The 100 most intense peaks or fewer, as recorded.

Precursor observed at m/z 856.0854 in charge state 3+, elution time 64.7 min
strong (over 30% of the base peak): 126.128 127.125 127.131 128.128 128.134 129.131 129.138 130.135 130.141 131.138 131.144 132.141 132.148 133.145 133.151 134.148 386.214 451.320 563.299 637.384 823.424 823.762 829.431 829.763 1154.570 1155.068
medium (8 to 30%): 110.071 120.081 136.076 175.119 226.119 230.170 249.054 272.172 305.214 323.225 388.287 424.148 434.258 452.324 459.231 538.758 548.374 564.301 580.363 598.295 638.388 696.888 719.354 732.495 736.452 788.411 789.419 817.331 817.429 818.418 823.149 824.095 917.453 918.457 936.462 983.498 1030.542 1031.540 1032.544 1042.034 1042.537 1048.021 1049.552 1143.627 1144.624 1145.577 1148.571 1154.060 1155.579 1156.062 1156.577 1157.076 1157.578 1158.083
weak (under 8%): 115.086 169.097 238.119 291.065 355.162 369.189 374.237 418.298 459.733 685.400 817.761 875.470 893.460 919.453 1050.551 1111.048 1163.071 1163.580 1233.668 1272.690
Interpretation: [TMTpro]-S[Phospho]ESEVEEAAAIIAQRPDNPR
Confidence in the match: fair, 80%
Also possible: [TMTpro]-SES[Phospho]EVEEAAAIIAQRPDNPR (speculative, 15%)
The fragments leave the site open.
Measured neutral mass: 2565.234 Da
What each peak is (top candidate): 126.128 (reporter) | 127.125 (reporter) | 127.131 (reporter) | 128.128 (reporter) | 128.134 (reporter) | 129.131 (reporter) | 129.138 (reporter) | 130.135 (reporter) | 130.141 (reporter) | 131.138 (reporter) | 131.144 (reporter) | 132.141 (reporter) | 132.148 (reporter) | 133.145 (reporter) | 133.151 (reporter) | 134.148 (reporter) | 175.119 (y1) | 272.172 (y2) | 305.214 (cleaved tag) | 369.189 (y3-NH3) | 386.214 (y3) | 598.295 (y5) | 696.888 (y13^2) | 719.354 (b4-H3PO4) | 817.331 (b4) | 818.418 (b5-H3PO4) | 823.424 (precursor-H3PO4^3) | 823.762 (precursor-H3PO4^3+i) | 824.095 (precursor-H3PO4^3+2i) | 875.470 (y16^2) | 936.462 (y8-NH3) | 983.498 (y18^2) | 1042.034 (b17-H3PO4^2) | 1042.537 (b17-H3PO4^2+i) | 1048.021 (y19^2) | 1049.552 (y9-NH3) | 1050.551 (y9-NH3+i) | 1233.668 (y11-NH3)

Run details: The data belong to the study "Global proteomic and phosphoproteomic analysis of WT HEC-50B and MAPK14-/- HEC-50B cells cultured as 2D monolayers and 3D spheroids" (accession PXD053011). Organism of origin: Homo sapiens. Protease used: trypsin. Fragmentation: HCD; instrument: Orbitrap Exploris 480.